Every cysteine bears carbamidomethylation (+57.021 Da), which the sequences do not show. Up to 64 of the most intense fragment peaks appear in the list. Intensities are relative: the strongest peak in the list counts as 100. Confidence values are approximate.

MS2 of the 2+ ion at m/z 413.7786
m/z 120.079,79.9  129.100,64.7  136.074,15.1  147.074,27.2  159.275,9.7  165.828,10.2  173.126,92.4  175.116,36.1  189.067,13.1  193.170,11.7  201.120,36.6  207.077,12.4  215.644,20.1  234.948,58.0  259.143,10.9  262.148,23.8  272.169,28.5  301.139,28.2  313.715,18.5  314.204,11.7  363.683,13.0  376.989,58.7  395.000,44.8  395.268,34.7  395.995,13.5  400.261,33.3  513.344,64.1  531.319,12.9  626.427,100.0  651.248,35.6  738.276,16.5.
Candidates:
* SLLLKPR (95%)
Modified residues: none | Precursor error: -1.2 ppm | Share of listed intensity explained: 41% | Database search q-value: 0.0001 | Order not fixed by the main ion series: S1-L2
Peak assignments: 626.427 (y5) | 173.126 (a2) | 513.344 (y4) | 201.120 (b2) | 175.116 (y1) | 400.261 (y3) | 272.169 (y2) | 313.715 (y5^2) | 314.204 (b3)

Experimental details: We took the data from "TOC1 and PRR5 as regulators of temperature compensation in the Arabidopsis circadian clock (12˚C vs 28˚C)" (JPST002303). The sample was sourced from Arabidopsis thaliana. For digestion, trypsin was used. Spectra from Orbitrap Exploris 480, fragmentation method HCD.